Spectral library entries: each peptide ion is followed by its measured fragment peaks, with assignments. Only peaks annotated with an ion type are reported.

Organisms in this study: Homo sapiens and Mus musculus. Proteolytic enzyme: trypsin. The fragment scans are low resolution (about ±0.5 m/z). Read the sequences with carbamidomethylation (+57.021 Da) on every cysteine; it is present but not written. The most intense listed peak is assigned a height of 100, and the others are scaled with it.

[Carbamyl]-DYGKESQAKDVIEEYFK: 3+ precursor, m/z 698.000
457.3 4 y_3
583.5 6 b_10++
586.4 6 y_4
645.7 100 y_16+++
729.1 9 y_12++
793.6 10 y_13++
818.6 6 b_14++
828.5 12 y_6
829.5 7 y_6 isotope
857.7 5 y_14++
886.2 18 y_15++
927.6 6 y_7
967.4 10 y_16++
1042.6 14 y_8
1043.6 9 y_8 isotope
Match confidence: 85%